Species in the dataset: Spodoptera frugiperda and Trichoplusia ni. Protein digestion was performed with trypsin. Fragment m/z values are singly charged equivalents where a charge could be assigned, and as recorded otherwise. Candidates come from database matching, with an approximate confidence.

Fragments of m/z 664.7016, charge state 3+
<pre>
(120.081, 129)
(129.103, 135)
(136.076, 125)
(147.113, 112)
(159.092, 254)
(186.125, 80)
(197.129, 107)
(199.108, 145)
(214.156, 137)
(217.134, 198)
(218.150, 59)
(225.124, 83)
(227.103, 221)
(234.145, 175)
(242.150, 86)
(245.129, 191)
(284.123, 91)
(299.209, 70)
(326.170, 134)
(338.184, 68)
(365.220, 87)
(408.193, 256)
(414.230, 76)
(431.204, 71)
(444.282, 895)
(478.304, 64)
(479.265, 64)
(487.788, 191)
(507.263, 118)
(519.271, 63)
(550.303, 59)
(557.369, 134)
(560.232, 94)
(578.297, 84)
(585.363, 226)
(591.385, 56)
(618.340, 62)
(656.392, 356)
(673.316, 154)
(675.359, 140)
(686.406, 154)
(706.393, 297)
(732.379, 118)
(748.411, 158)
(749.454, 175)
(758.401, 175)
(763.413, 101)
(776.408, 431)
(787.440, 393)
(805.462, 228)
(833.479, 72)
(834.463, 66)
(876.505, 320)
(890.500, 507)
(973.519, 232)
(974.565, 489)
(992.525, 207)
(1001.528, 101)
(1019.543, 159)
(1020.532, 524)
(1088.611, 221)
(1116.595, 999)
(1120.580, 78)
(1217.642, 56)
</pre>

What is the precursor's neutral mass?
1991.083 Da; that is (m/z − 1.00728) times 3.

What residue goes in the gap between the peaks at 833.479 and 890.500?
With a residue mass of 57.021, glycine (G) matches the gap of 57.021.

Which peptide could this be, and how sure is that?
GKLPFYVAPEGFEIPLSK
Assignment confidence: 0.99

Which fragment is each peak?
y1 (147.113); y2 (234.145); y4 (444.282); y5 (557.369); y6 (686.406); y7 (833.479); y8 (890.500); y9 (1019.543); y10 (1116.595); b2 (186.125); b3 (299.209); b6 (706.393); b7 (805.462); b8 (876.505); y1-H2O (129.103); y9-H2O (1001.528); int. PE-CO (199.108); int. PF-CO (217.134); int. PE (227.103); int. PF (245.129); int. PEG (284.123); int. PFY (408.193); int. PFYV (507.263); int. PFYVA (578.297); int. PEGFEI (673.316); imm(F) (120.081); imm(Y) (136.076)

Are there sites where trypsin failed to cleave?
1, on the C-terminal side of K2.

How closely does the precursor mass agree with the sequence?
m/z (calc) = 664.6995; error = +3.1 ppm.

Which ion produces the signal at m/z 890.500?
The peak at m/z 890.500 belongs to y8, i.e. the last 8 residues (GFEIPLSK), charge 1+.

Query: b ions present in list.
b2, b3, b6, b7 and b8.